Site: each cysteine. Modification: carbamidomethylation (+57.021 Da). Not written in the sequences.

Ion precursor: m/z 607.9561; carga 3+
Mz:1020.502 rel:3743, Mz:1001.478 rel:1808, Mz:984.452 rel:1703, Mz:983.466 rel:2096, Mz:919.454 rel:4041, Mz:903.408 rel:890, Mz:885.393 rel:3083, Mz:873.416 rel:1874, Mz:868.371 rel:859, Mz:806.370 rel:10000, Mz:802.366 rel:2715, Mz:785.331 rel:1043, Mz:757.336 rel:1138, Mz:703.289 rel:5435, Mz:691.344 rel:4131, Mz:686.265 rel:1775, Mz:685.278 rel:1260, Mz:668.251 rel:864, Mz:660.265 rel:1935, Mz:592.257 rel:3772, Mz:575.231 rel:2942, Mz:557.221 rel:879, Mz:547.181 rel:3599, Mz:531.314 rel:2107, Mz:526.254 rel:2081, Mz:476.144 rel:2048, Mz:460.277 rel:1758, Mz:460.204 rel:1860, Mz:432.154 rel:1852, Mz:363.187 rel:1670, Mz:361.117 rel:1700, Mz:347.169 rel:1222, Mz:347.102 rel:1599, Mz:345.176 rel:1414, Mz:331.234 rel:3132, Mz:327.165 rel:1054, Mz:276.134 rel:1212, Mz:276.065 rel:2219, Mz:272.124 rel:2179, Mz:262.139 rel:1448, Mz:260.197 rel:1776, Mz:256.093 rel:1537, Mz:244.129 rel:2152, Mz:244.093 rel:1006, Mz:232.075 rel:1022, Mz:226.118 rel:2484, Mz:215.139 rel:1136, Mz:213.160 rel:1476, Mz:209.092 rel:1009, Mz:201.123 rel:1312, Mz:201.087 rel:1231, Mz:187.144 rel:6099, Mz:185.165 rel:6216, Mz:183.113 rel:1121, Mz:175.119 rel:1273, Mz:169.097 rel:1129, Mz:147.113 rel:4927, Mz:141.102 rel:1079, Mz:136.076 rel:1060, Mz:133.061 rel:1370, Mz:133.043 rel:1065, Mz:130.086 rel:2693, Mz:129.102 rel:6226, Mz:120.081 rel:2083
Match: DKTDDQVTIDCAEAIK
Confidence: 99%
Mass error: +0.1 ppm
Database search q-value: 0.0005
Neutral mass: 1820.846 Da
Assigned peaks: 129.102 = y1-H2O, 130.086 = y1-NH3, 133.043 = Imm-C(cam), 147.113 = y1, 183.113 = internal VT-H2O, 187.144 = internal TI-CO, 201.087 = internal AE, 201.123 = internal VT, 215.139 = internal TI, 226.118 = b2-H2O, 232.075 = internal CA, 244.093 = internal DQ, 244.129 = b2, 260.197 = y2, 272.124 = internal AEA, 276.065 = internal DC, 327.165 = b3-H2O, 331.234 = y3, 345.176 = b3, 347.102 = internal DCA, 361.117 = internal CAE, 432.154 = internal CAEA, 460.204 = b4, 460.277 = y4, 476.144 = internal DCAE, 531.314 = y5, 557.221 = b5-H2O, 575.231 = b5, 685.278 = b6-H2O, 686.265 = b6-NH3, 691.344 = y6, 703.289 = b6, 785.331 = b7-NH3, 806.370 = y7, 885.393 = b8-H2O, 903.408 = b8, 919.454 = y8, 1020.502 = y9

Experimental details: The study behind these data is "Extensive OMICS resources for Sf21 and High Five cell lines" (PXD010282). Species listed for the study: Spodoptera frugiperda and Trichoplusia ni. Sample details: strain: Sf21; material: cells; extract: tryptic peptides, high pH reversed-phase prefractionated; method: MaxQuant Andromeda peak list, HCD FTMS. For digestion, trypsin was used. Processing: isotope clusters collapsed and converted to charge 1; other peaks left as measured.